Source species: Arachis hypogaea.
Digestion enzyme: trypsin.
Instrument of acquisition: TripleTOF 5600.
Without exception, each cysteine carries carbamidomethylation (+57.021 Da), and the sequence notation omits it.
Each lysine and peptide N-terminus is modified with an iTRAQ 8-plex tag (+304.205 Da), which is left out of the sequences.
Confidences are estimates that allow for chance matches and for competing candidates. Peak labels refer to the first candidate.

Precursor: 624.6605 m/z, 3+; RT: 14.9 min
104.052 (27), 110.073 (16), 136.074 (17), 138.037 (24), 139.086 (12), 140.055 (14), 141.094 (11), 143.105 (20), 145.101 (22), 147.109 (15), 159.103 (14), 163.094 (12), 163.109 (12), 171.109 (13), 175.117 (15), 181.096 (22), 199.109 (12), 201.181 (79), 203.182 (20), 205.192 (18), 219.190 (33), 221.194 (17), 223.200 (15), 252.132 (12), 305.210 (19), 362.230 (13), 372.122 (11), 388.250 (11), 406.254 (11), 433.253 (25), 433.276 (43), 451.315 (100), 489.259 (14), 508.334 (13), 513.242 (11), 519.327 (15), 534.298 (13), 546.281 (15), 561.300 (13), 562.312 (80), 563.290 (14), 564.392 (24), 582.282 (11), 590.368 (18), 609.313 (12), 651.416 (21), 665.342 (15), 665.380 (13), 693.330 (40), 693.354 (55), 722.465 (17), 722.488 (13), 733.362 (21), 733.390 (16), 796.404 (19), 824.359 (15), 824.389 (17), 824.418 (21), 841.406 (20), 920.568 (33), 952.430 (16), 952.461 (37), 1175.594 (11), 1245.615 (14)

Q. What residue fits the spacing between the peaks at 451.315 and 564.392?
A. The residue matching the gap of 113.077 is leucine or isoleucine (L/I), residue mass 113.084.

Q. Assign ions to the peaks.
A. 451.315 y1; 564.392 y2; 651.416 y3; 722.465 y4; 920.568 y6; 433.276 b1; 562.312 b2; 693.354 b3; 824.389 b4; 952.461 b5; 665.342 a3; 796.404 a4; 104.052 M immonium; 305.210 whole tag

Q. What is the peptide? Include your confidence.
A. QEMMQPTASIK
Match probability: 99%